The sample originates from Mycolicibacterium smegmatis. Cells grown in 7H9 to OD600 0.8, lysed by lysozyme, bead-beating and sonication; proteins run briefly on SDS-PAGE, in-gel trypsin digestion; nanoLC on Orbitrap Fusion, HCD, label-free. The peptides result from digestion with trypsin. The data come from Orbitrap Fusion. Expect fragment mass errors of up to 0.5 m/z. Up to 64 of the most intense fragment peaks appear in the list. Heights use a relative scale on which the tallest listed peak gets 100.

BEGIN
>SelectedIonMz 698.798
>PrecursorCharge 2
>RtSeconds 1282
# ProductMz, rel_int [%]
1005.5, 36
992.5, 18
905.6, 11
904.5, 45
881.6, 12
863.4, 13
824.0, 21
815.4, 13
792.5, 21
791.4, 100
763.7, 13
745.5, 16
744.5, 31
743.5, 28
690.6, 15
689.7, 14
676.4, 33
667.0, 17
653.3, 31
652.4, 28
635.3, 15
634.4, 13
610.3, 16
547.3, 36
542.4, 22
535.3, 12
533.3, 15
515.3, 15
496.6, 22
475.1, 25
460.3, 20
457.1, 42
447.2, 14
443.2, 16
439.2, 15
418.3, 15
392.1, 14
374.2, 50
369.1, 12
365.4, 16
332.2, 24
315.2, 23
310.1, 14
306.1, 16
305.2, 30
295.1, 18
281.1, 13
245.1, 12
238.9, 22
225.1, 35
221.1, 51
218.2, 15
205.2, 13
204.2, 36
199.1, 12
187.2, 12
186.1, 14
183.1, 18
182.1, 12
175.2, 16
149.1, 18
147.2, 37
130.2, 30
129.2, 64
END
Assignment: EDM[Oxidation]TLDESQNAK
Confidence: very high, 99%
Modified residues: oxidation on M3
Molecular formula: C54H89N15O26S
Calculated mass: 1395.5824 Da
Matched intensity: 39%
Backbone bonds with an ion: 11 of 11
Source protein: Methoxy mycolic acid synthase 1 (MSMEG_0913, A0QQX8)
Protein positions: 44-55
Organism: Mycolicibacterium smegmatis
Order not fixed by the main ion series: none
Marked peaks: y1+ at 147.2, y2+ at 218.2, y3+ at 332.2, y4+ at 460.3, y5+ at 547.3, y6+ at 676.4, y7+ at 791.4, y8+ at 904.5, y9+ at 1005.5, y11++ at 634.4, b2+ at 245.1, b3+ at 392.1, y1-H2O+ at 129.2, y3-NH3+ at 315.2, b3-H2O+ at 374.2, b4-H2O+ at 475.1, y7+ isotope at 792.5, y8+ isotope at 905.6